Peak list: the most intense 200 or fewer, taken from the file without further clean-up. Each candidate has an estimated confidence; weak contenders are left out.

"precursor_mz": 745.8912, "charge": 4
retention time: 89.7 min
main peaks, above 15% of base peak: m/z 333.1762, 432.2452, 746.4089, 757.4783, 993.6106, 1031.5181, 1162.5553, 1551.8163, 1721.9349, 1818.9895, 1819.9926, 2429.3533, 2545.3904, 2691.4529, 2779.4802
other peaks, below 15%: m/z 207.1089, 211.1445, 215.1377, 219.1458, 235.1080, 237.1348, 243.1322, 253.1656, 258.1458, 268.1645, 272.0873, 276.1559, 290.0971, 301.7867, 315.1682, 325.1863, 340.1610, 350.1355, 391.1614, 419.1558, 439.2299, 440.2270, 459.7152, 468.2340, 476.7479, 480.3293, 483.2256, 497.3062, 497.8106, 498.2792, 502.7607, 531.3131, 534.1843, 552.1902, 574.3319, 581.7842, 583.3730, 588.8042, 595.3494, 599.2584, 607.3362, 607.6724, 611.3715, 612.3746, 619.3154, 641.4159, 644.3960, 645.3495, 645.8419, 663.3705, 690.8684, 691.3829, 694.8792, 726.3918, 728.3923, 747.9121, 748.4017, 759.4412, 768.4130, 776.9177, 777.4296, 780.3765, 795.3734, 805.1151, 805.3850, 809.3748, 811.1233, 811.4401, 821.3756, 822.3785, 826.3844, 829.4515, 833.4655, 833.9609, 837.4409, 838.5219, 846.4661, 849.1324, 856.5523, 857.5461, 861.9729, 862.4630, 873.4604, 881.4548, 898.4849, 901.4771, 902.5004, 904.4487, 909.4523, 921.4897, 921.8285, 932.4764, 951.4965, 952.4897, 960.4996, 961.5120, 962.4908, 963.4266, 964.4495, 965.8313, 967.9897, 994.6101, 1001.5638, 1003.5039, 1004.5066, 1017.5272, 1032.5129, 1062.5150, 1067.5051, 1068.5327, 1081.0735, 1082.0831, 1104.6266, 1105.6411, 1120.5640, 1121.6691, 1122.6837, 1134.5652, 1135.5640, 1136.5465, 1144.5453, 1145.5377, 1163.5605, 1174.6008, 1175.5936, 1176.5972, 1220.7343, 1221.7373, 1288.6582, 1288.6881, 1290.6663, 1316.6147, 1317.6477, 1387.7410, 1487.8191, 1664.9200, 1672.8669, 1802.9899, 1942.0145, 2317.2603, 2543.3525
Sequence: SDSFDIRPLMPGLGNC[Carbamidomethyl]VQHVLLVVGEK
Confidence: 0.99
Runners-up: none
Mods: carbamidomethylation on C16
Chemical formula: C131H214N36O39S2
Theoretical neutral mass: 2979.5310 Da
Backbone bonds with an ion: 20 of 26
Neutral mass: 2979.536 Da
Interpreted peaks: 276.1559 y2 +EK, 333.1762 y3 +G, 432.2452 y4 +V, 531.3131 y5 +V, 644.3960 y6 +L, 757.4783 y7 +L, 856.5523 y8 +V, 993.6106 y9 +H, 497.3062 y9^2+, 1121.6691 y10 +Q, 1220.7343 y11 +V, 747.9121 y13^2+ +NC[Carbamidomethyl], 1551.8163 y14 +G, 1664.9200 y15 +L, 1721.9349 y16 +G, 1818.9895 y17 +P, 2429.3533 y22, 2691.4529 y24 +FD, 290.0971 b3 +SDS, 552.1902 b5 +FD, 821.3756 b7 +IR, 459.7152 b8^2+ +P, 1031.5181 b9 +L, 1162.5553 b10 +M, 581.7842 b10^2+, 1316.6147 b12 +PG, 258.1458 y2-H2O, 315.1682 y3-H2O, 1104.6266 y10-NH3, 901.4771 y17-NH3^2+, 272.0873 b3-H2O, 419.1558 b4-H2O, 534.1843 b5-H2O, 1144.5453 b10-H2O, 1134.5652 a10, 211.1445 int(PL), 235.1080 int(SF), 237.1348 int(HV), 268.1645 int(PGL), 325.1863 int(PGLG), 350.1355 int(DSF), 439.2299 int(PGLGN), 480.3293 int(IRPL), 599.2584 int(PGLGNC[Carbamidomethyl]), 822.3785 b7 iso1, 994.6101 y9 iso1, 1032.5129 b9 iso1, 1135.5640 a10 iso1, 1163.5605 b10 iso1, 1221.7373 y11 iso1, 1819.9926 y17 iso1

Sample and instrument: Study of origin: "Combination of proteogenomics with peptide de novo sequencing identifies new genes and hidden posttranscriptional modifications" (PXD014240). The sample was sourced from Sordaria macrospora. Recorded for this sample: strain: R19027 (wild type); genotype: wild type; genome: PRJNA391581; material: mycelium; time: 7 days; medium: BMM liquid medium; method: trypsin digestion, pH 8. Protein cleavage by trypsin.